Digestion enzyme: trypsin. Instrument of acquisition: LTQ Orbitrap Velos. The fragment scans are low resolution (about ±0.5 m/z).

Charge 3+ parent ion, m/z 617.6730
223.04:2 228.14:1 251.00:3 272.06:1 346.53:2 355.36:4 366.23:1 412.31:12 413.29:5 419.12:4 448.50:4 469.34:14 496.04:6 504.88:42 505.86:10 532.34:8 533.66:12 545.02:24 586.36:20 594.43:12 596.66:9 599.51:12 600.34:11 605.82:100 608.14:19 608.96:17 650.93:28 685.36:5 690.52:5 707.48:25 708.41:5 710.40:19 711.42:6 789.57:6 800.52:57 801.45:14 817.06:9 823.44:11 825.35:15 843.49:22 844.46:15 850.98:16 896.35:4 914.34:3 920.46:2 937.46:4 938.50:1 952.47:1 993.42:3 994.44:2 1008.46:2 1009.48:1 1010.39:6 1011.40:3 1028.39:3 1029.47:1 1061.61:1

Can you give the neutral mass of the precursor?
1849.997 Da; that is (m/z − 1.00728) times 3.

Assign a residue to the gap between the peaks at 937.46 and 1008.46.
The observed gap, 71.00, agrees with the residue mass of alanine (A), 71.04.

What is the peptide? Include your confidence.
R(+6.02)VYATILNAGTNTDGFK(+4.03) [99%]

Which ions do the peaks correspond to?
y3: 355.36
b7²⁺: 412.31
b8²⁺: 469.34
b9²⁺: 504.88
b10²⁺: 533.66
y6: 685.36
b6: 710.40
b6 M+1: 711.42
b7: 823.44
y8-H2O: 825.35
y8: 843.49
b16²⁺: 850.98
y9-H2O: 896.35
y9: 914.34
b8: 937.46
b8 M+1: 938.50
b9: 1008.46
b9 M+1: 1009.48
y10-H2O: 1010.39
y10-H2O M+1: 1011.40
y10: 1028.39
y10 M+1: 1029.47

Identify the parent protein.
Fatty acid synthase (FASN, P49327), residues 241 to 257.

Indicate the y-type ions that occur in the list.
y3, y6, y8, y9 and y10.

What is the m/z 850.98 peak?
m/z 850.98: b16²⁺, the first 16 residues (RVYATILNAGTNTDGF), charge 2+.